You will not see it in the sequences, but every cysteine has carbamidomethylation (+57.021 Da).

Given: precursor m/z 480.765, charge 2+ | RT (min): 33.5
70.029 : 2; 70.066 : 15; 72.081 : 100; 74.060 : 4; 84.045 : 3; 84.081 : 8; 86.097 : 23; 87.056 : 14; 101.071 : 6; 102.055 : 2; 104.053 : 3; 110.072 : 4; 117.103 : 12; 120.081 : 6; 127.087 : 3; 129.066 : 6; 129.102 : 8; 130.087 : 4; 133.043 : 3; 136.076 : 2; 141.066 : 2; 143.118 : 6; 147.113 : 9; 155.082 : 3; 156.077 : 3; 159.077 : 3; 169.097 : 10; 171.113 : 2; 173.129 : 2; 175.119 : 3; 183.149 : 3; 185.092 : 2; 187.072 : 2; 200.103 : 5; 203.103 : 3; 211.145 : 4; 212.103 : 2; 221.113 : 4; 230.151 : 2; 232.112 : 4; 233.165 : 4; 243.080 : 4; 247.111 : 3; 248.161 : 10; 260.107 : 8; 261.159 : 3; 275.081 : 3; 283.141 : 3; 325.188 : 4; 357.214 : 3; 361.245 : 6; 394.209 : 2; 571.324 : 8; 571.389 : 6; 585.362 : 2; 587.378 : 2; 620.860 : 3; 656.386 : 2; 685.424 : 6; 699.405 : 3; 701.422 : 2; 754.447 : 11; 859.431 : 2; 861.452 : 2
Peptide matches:
* VCNP[Oxidation]IITK - 70%
Assigned peaks:
| m/z | ion |
|---|---|
| 70.066 | immonium P |
| 72.081 | immonium V |
| 74.060 | immonium T |
| 84.081 | immonium K-NH3 |
| 86.097 | immonium L/I |
| 87.056 | immonium N |
| 129.102 | y1-H2O |
| 130.087 | y1-NH3 |
| 133.043 | immonium C(cam) |
| 147.113 | y1 |
| 230.151 | y2-H2O |
| 232.112 | a2 |
| 248.161 | y2 |
| 260.107 | b2 |
| 275.081 | internal-CN |
| 361.245 | y3 |
| 587.378 | y5 |
| 701.422 | y6 |
| 861.452 | y7 |

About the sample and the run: Taxon: Mus musculus. Sample details: material: brain tryptic digest; dose: 100 ng peptide injected. Proteolysis: trypsin. Setup: Q Exactive, HCD.